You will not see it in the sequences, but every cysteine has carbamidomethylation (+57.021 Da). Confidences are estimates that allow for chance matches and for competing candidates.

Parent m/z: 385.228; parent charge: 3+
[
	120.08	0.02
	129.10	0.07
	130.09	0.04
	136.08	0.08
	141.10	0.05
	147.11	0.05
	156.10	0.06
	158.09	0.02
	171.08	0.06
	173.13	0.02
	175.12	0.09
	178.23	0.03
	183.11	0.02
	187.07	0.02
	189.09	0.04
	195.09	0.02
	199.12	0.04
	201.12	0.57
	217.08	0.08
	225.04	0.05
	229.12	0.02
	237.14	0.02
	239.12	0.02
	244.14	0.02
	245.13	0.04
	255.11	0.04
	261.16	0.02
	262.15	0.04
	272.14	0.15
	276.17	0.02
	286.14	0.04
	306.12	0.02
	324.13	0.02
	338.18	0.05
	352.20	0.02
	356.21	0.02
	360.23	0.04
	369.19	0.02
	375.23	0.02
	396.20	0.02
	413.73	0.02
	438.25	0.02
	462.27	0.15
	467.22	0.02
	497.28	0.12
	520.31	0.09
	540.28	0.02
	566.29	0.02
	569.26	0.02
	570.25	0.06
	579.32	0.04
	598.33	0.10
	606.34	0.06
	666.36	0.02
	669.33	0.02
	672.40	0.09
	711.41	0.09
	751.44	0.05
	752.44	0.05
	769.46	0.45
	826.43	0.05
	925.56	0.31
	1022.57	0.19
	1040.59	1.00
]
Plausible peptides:
1) IN(+0.98)RPPLSLSR (0.60)
Interpreted peaks:
158.09 y1-NH3+
175.12 y1+
201.12 a2+
229.12 b2+
245.13 y2-NH3+
262.15 y2+
272.14 int N(+0.98)R
369.19 int N(+0.98)RP
375.23 y3+
462.27 y4+
579.32 b5+
672.40 y6+
751.44 y7-H2O+
769.46 y7+
925.56 y8+
1022.57 y9-H2O+
1040.59 y9+

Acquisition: The study's record names Spodoptera frugiperda and Trichoplusia ni. Recorded for this sample: strain: High Five; material: cells; extract: tryptic peptides, high pH reversed-phase prefractionated; method: MaxQuant Andromeda peak list, HCD FTMS. The peptides result from digestion with trypsin. The peak lists were processed by MaxQuant, which moves fragments of known charge to their 1+ m/z.